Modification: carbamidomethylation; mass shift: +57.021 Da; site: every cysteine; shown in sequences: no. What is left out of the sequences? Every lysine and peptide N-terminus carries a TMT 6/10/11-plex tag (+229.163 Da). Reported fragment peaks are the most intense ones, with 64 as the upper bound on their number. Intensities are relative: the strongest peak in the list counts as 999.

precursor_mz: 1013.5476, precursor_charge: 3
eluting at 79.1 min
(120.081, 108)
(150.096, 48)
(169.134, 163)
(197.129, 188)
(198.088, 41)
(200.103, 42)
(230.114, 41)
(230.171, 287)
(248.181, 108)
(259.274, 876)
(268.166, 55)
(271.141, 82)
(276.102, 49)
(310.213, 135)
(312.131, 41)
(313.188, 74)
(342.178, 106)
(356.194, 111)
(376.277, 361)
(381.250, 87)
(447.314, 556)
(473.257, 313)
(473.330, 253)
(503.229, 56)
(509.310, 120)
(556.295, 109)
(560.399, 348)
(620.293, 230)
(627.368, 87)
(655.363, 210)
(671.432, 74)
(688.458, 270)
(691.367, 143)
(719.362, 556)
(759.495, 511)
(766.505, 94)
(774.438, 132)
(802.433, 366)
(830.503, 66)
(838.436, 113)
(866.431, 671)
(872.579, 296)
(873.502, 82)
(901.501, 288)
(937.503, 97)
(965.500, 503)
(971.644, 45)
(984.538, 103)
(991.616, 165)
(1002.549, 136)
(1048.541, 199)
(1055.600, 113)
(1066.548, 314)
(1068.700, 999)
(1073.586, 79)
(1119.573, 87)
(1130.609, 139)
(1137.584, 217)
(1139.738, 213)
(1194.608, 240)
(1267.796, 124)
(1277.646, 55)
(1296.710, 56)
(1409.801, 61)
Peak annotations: 376.277 -> y1, 447.314 -> y2, 560.399 -> y3, 688.458 -> y4, 759.495 -> y5, 872.579 -> y6, 971.644 -> y7, 1068.700 -> y8, 1139.738 -> y9, 1267.796 -> y11, 473.257 -> b3, 620.293 -> b4, 719.362 -> b5, 866.431 -> b6, 965.500 -> b7, 1066.548 -> b8, 1137.584 -> b9, 1194.608 -> b10, 671.432 -> y4-NH3, 556.295 -> b4-CH4SO, 655.363 -> b5-CH4SO, 802.433 -> b6-CH4SO, 901.501 -> b7-CH4SO, 1002.549 -> b8-CH4SO, 1048.541 -> b8-H2O, 1073.586 -> b9-CH4SO, 1119.573 -> b9-H2O, 1130.609 -> b10-CH4SO, 1277.646 -> b11-CH4SO, 691.367 -> a5, 838.436 -> a6, 937.503 -> a7, 169.134 -> int PV-CO, 197.129 -> int PV, 200.103 -> int AQ, 230.114 -> int TAG, 268.166 -> int APV, 276.102 -> int AGM(ox), 310.213 -> int PVI, 313.188 -> int IAQ, 381.250 -> int APVI, 509.310 -> int PVIAQ, 120.081 -> imm. F, 230.171 -> whole tag
Likeliest peptide: GADM(ox)VFVTAGM(ox)GGGTGTGAAPVIAQIAK
Assignment confidence: probable
Chemical formula: C126[13C]8H222N32[15N]2O41S2
Monoisotopic mass: 3037.5982 Da
Error: +7.5 ppm
Intensity explained: 79%
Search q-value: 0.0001
Measured neutral mass: 3037.621 Da

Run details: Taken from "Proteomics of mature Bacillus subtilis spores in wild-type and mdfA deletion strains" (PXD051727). This sample is of Bacillus subtilis PY79 origin. Recorded for this sample: strain: PY79; material: mature spores; extract: high pH reversed-phase peptide fraction; fraction: 6. Enzyme used for proteolysis: trypsin. The instrument in this experiment was Orbitrap Fusion.